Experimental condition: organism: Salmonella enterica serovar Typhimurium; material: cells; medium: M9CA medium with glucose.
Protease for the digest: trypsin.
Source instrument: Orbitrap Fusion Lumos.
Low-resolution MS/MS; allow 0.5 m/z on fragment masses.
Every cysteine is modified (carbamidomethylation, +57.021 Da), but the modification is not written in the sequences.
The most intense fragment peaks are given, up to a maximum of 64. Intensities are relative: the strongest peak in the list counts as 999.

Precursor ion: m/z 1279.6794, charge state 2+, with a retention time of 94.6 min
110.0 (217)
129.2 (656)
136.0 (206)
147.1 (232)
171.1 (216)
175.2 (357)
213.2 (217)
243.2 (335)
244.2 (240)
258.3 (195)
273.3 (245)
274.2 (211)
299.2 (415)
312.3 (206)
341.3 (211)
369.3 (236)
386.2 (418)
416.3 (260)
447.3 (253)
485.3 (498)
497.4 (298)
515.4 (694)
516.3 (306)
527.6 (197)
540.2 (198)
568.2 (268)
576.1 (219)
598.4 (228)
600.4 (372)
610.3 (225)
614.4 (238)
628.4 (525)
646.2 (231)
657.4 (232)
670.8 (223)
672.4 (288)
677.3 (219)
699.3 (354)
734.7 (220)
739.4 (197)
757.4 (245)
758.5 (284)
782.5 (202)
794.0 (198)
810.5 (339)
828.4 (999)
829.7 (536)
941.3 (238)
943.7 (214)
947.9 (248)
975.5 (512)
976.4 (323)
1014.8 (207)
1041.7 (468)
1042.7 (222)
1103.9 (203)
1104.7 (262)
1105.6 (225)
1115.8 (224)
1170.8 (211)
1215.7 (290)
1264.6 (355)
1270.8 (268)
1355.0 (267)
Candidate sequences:
1. SGKNELEAFEVALENVRPTVEVK	confident, 99%
Modifications: none
Bonds covered: 9 of 22
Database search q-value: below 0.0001
Measured neutral mass: 2557.344 Da
Peak identities:
129.2  y1-H2O
147.1  y1
273.3  b3
369.3  b4-H2O
672.4  y6
758.5  b7
828.4  y7
829.7  b8
1041.7  y9
1042.7  y9 iso1
1170.8  y10
1270.8  p-H2O++
1355.0  y12